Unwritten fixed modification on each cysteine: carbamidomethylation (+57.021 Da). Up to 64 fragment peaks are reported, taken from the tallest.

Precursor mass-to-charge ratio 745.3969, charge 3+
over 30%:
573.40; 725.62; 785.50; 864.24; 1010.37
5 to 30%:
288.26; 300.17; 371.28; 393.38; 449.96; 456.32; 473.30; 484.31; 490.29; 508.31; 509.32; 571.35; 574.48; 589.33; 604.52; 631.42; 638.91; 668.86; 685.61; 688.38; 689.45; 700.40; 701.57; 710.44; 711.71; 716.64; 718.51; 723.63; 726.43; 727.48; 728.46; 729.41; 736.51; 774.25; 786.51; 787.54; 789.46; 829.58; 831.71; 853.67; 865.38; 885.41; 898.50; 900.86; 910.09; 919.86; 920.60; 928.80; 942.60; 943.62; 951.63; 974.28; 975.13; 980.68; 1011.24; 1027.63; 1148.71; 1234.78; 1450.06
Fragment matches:
| m/z | ion |
|---|---|
| 288.26 | y2 |
| 573.40 | y5 |
| 688.38 | y6 |
| 785.50 | y7 |
| 393.38 | y7++ |
| 898.50 | y8 |
| 449.96 | y8++ |
| 1027.63 | y9 |
| 685.61 | y12++ |
| 864.24 | y15++ |
| 928.80 | y16++ |
| 1010.37 | y17++ |
| 508.31 | b4 |
| 718.51 | b6 |
| 604.52 | b10++ |
| 668.86 | b11++ |
| 725.62 | b12++ |
| 774.25 | b13++ |
| 831.71 | b14++ |
| 974.28 | b17++ |
| 490.29 | b4-H2O |
| 700.40 | b6-H2O |
| 716.64 | b12-H2O++ or y18+++ |
| 509.32 | b4 isotope |
| 574.48 | y5 isotope |
| 689.45 | y6 isotope |
| 786.51 | y7 isotope |
Putative peptide: SKYEPLFDKVELPN(deam)GVELR, probability 0.98
Modified residues: deamidation on N14
Formula: C102H160N24O32
Share of listed intensity explained: 64%
Cleavages seen: 11 of 18
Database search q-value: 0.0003
Taxon: Staphylococcus aureus
Precursor neutral mass: 2233.169 Da
Residues the ladder does not order: S1-K2, P5-L6, D8-V10, G15-E17, L18-R19

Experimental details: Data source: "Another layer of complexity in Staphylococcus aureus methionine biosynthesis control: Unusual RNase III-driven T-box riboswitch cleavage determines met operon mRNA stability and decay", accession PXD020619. Sample species: Staphylococcus aureus subsp. aureus str. Newman. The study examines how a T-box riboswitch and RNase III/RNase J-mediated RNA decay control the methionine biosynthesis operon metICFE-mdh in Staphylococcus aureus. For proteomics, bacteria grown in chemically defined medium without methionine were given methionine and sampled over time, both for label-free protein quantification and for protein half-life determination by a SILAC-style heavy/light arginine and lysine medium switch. The protein sample was treated with trypsin for digestion. The peptide ions were fragmented by CID. Low-resolution MS/MS; allow 0.5 m/z on fragment masses.